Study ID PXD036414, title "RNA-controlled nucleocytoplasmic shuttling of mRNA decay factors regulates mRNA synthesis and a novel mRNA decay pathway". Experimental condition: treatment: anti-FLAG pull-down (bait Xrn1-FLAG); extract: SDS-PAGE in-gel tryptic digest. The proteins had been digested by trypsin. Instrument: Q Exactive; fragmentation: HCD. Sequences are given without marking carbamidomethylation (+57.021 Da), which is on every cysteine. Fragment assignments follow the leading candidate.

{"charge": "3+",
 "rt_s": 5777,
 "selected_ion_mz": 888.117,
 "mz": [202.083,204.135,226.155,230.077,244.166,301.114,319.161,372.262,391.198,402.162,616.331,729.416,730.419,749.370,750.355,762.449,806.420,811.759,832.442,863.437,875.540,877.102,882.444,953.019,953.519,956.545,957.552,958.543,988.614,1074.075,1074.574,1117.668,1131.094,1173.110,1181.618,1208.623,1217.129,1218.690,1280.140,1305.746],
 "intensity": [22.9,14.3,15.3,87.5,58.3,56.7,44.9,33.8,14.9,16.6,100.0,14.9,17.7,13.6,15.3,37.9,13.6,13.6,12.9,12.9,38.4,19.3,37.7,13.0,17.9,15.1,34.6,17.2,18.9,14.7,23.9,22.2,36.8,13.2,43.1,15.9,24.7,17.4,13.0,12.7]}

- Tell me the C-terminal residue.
  Lysine, symbol K.

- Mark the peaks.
  244.166 is y2; 372.262 is y3; 762.449 is y6; 875.540 is y7; 988.614 is y8; 1117.668 is y9; 1305.746 is y11; 953.019 is y16++; 1074.075 is y18++; 1131.094 is y19++; 1181.618 is y20++; 1217.129 is y21++; 811.759 is y21+++; 230.077 is b2; 301.114 is b3; 402.162 is b4; 226.155 is y2-H2O; 1173.110 is y20-NH3++; 1208.623 is y21-NH3++; 202.083 is a2; 882.444 is p-NH3+++; 391.198 is internal LNY; 953.519 is y16++ iso1; 1074.574 is y18++ iso1

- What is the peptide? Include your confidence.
  NDATNNQELDKNSTELLNYLKPK, probability 99%